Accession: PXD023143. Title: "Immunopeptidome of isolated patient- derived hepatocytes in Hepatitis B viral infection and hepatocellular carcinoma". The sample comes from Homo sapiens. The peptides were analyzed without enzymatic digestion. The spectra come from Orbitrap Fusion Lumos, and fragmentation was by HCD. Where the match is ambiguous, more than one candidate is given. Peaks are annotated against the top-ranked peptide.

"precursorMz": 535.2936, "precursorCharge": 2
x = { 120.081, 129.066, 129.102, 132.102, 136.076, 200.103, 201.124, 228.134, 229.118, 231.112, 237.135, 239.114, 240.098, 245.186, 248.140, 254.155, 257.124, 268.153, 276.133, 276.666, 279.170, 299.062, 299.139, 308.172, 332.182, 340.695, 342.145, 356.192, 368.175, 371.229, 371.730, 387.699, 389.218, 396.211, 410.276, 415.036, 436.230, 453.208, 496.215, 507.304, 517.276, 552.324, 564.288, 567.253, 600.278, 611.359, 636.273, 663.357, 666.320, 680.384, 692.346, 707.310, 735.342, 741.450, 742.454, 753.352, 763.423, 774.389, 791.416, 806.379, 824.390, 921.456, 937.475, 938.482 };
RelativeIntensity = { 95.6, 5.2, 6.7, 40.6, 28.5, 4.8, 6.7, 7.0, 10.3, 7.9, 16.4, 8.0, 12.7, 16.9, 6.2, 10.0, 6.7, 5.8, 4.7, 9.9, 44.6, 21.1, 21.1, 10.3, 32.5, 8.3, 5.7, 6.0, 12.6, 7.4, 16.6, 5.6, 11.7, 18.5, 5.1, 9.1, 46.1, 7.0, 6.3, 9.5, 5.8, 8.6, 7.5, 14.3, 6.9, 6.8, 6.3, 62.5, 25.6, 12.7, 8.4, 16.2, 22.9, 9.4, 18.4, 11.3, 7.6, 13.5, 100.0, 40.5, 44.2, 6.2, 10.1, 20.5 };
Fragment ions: y1 = 132.102, y2 = 279.170, b2 = 237.135, b3 = 308.172, b4 = 436.230, b5^2+ = 268.153, b6 = 663.357, b6^2+ = 332.182, b7 = 791.416, b7^2+ = 396.211, b8 = 938.482, y3-H2O = 389.218, y4-H2O = 517.276, b7-NH3 = 774.389, b7-NH3^2+ = 387.699, b8-NH3 = 921.456, a7 = 763.423, AQ internal = 200.103, QV internal = 228.134, QF-CO internal = 248.140, QQ internal = 257.124, QF internal = 276.133, QVQ internal = 356.192, immonium F = 120.081
Best hit: VHAQVQQFL (confidence 99%)
Modifications: none
Elemental formula: C49H76N14O13
Monoisotopic mass: 1068.5716 Da
Bonds covered: 7 of 8
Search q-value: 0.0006
Protein's organism: Homo sapiens
Precursor neutral mass: 1068.573 Da
Order not shown by the fragments: V1-H2
Looks chimeric with: THQEAVSALL, 2+, precursor 534.79. Ions: b2 = 239.114, y2 = 245.186, b4 = 496.215, b5 = 567.253, b6 = 666.320, b7 = 753.352, b8 = 824.390, b9 = 937.475